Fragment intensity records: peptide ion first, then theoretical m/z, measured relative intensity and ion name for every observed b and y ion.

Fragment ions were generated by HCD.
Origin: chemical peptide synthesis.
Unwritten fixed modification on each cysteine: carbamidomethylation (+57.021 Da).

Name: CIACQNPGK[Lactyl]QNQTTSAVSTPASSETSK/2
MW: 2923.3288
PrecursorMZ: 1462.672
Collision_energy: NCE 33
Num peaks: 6
551.267 19 y5
638.299 20 y6
806.389 100 y8
907.437 20 y9
994.469 33 y10
1093.537 27 y11

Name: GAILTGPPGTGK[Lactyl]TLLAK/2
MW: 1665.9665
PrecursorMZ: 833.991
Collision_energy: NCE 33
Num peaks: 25
129.066 2 b2
147.113 12 y1
218.150 15 y2
242.150 68 b3
331.234 9 y3
355.234 8 b4
444.318 5 y4
456.282 6 b5
513.303 3 b6
529.316 13 y10^2+
545.366 9 y5
577.843 76 y11^2+
606.353 7 y12^2+
656.877 2 y13^2+
745.482 3 y6
802.503 12 y7
903.551 5 y8
960.572 16 y9
1057.625 58 y10
1122.615 5 b12
1154.678 100 y11
1211.699 78 y12
1223.663 4 b13
1312.747 41 y13
1425.831 6 y14

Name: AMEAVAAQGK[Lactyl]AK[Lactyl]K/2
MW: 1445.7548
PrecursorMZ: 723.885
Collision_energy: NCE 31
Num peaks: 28
147.113 15 y1
203.085 65 b2
332.127 56 b3
347.229 20 y2
402.235 1 y6^2+
403.165 58 b4
418.266 26 y3
437.753 2 y7^2+
473.272 2 y8^2+
502.233 14 b5
522.806 2 y9^2+
558.325 1 y10^2+
573.270 8 b6
618.382 8 y4
644.307 4 b7
675.404 47 y5
688.366 1 y12^2+
772.366 1 b8
803.462 26 y6
829.387 1 b9
874.499 60 y7
945.536 100 y8
1029.503 1 b10
1044.605 32 y9
1100.541 1 b11
1115.642 18 y10
1244.684 10 y11
1300.657 1 b12

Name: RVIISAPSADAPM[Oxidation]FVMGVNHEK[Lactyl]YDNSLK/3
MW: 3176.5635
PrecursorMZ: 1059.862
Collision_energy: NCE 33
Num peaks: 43
147.113 18 y1
260.197 9 y2
347.229 8 y3
369.261 5 b3
448.272 2 b9^2+
461.272 16 y4
482.345 10 b4
505.785 7 b10^2+
541.304 12 b11^2+
569.377 8 b5
576.299 9 y5
589.830 8 b12^2+
603.293 8 y9^2+
640.414 45 b6
660.315 7 y10^2+
663.348 3 b13^2+
736.882 3 b14^2+
738.360 15 y12^2+
739.362 14 y6
803.880 4 y13^2+
824.499 4 b8
853.414 4 y14^2+
895.536 9 b9
926.949 4 y15^2+
939.478 15 y7
1010.563 100 b10
1048.993 3 y17^2+
1068.521 16 y8
1081.600 96 b11
1120.054 4 b21^2+
1205.580 12 y9
1220.112 5 b22^2+
1301.643 4 b23^2+
1319.623 18 y10
1325.688 6 b13
1359.157 3 b24^2+
1418.691 9 y11
1459.694 4 b26^2+
1472.757 2 b14
1475.713 21 y12
1606.753 17 y13
1702.865 3 b16
1705.821 6 y14

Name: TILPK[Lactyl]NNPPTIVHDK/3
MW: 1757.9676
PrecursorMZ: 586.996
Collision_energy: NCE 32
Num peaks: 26
147.113 26 y1
200.103 4 y3^2+
215.139 100 b2
262.140 18 y2
306.179 8 y5^2+
328.223 18 b3
399.199 26 y3
405.229 1 y7^2+
425.276 2 b4
427.243 10 b7^2+
453.756 21 y8^2+
498.267 19 y4
510.777 2 y9^2+
524.295 8 b9^2+
611.351 10 y5
631.361 3 b11^2+
712.399 13 y6
716.383 46 y12^2+
739.435 1 b6
772.925 37 y13^2+
809.452 29 y7
853.478 3 b7
906.504 44 y8
1020.547 3 y9
1134.590 13 y10
1334.706 2 y11

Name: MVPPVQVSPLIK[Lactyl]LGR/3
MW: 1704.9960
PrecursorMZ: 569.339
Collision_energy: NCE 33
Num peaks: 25
175.119 13 y1
231.116 26 b2
232.140 17 y2
273.174 4 y4^2+
328.169 2 b3
329.716 11 y5^2+
345.224 39 y3
425.222 5 b4
434.784 25 y7^2+
478.300 3 y8^2+
524.290 5 b5
545.341 68 y4
652.349 24 b6
658.425 62 y5
689.924 4 y12^2+
738.451 81 y13^2+
751.417 5 b7
771.509 22 y6
838.449 4 b8
868.561 100 y7
955.594 33 y8
1054.662 17 y9
1182.720 9 y10
1281.789 3 y11
1378.842 3 y12

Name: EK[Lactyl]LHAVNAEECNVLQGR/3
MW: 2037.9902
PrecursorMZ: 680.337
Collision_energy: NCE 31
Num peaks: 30
175.119 9 y1
222.129 1 b3^2+
232.140 43 y2
237.145 2 y4^2+
286.679 1 y5^2+
290.658 1 b4^2+
326.177 2 b5^2+
330.166 6 b2
343.701 1 y6^2+
360.199 44 y3
375.711 1 b6^2+
432.732 18 b7^2+
443.250 3 b3
468.251 11 b8^2+
473.283 100 y4
532.772 8 b9^2+
552.759 5 y9^2+
572.352 32 y5
580.309 7 b4
588.277 1 y10^2+
597.293 8 b10^2+
651.346 18 b5
686.394 34 y6
694.833 1 y12^2+
750.414 20 b6
798.881 1 y14^2+
864.457 15 b7
935.495 20 b8
1064.537 17 b9
1193.580 14 b10

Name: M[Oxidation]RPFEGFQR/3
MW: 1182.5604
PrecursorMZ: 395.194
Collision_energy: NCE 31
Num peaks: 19
152.092 1 y2^2+
152.576 2 b2^2+
175.119 26 y1
225.627 15 y3^2+
274.636 1 b4^2+
303.178 36 y2
304.144 14 b2
318.659 1 y5^2+
367.668 2 b6^2+
401.197 3 b3
450.246 25 y3
507.267 100 y4
518.770 8 y8^2+
548.265 46 b4
636.310 21 y5
677.308 6 b5
734.329 8 b6
783.378 3 y6
880.431 1 y7

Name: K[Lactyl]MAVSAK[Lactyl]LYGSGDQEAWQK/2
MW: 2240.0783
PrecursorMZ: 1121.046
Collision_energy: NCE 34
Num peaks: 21
147.113 4 y1
275.171 11 y2
332.164 34 b2
403.201 100 b3
461.251 14 y3
502.269 14 b4
532.288 19 y4
660.339 5 b6
661.330 10 y5
789.389 14 y6
860.455 6 b7
904.416 4 y7
961.437 11 y8
1048.469 11 y9
1105.491 29 y10
1268.554 30 y11
1381.638 20 y12
1581.754 10 y13
1652.792 5 y14
1739.823 11 y15
1838.892 3 y16

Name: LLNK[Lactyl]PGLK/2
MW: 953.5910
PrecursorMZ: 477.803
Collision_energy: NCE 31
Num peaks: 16
147.113 22 y1
207.639 1 y4^2+
227.175 34 b2
260.197 2 y2
307.697 1 y5^2+
317.218 4 y3
341.218 7 b3
364.719 2 y6^2+
414.271 95 y4
421.261 13 y7^2+
541.334 3 b4
614.387 17 y5
695.409 3 b6
728.430 100 y6
808.493 4 b7
841.514 54 y7

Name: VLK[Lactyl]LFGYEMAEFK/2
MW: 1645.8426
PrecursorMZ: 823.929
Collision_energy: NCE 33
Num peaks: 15
147.113 15 y1
213.160 25 b2
294.181 28 y2
413.276 100 b3
423.224 14 y3
494.261 25 y4
526.360 6 b4
625.301 21 y5
754.344 14 y6
917.407 11 y7
974.429 48 y8
1022.556 2 b8
1121.497 72 y9
1234.581 42 y10
1434.697 12 y11

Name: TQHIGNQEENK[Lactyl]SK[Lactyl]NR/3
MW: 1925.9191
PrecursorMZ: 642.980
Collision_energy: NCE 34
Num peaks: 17
175.119 29 y1
230.114 12 b2
289.162 21 y2
326.164 7 b6^2+
367.172 26 b3
480.257 10 b4
489.278 36 y3
576.310 100 y4
651.321 17 b6
676.315 9 b11^2+
776.426 24 y5
779.379 15 b7
890.469 45 y6
908.422 13 b8
1019.512 32 y7
1037.465 8 b9
1151.508 10 b10

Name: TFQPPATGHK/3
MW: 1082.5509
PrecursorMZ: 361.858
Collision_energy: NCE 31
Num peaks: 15
147.113 100 y1
221.624 1 y4^2+
249.123 13 b2
257.143 6 y5^2+
284.172 16 y2
305.669 18 y6^2+
341.193 9 y3
354.195 18 y7^2+
377.182 8 b3
442.241 24 y4
474.235 5 b4
491.759 1 y9^2+
610.331 29 y6
642.325 4 b6
707.383 12 y7